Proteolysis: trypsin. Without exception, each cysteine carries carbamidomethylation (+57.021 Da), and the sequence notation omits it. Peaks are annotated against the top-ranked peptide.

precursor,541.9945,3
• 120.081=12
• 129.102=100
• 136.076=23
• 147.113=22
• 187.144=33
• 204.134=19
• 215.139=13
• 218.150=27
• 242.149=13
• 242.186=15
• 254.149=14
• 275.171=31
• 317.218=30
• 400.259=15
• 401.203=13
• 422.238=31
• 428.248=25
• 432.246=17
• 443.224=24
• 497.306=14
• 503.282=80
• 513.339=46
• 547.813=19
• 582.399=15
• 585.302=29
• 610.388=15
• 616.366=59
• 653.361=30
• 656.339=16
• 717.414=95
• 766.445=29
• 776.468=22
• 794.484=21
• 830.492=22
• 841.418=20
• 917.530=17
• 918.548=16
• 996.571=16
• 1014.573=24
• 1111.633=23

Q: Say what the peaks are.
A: {"y1-H2O": 129.10, "y1": 147.11, "internal LT-CO": 187.14, "internal LT": 215.14, "y2": 218.15, "b2": 242.19, "y3": 317.22, "b4": 400.26, "internal TIAD": 401.20, "y4": 432.25, "y5": 503.28, "b5": 513.34, "y11-NH3^2+": 547.81, "a6": 582.40, "b6": 610.39, "y6": 616.37, "y7": 717.41, "b8-H2O": 776.47, "b8": 794.48, "y8": 830.49, "y9": 917.53, "y10-H2O": 996.57, "y10": 1014.57, "y11": 1111.63}

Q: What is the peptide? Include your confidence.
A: LKASLPPSLTIADVAK (0.99)
Another precursor seems to contribute: DQKAPIILQTSQGGAAYFAGK/4 at m/z 541.79, with y2 204.13, y3 275.17, y4 422.24, b4 443.22, y5 585.30, b6 653.36, y6 656.34, b7 766.45, y9 841.42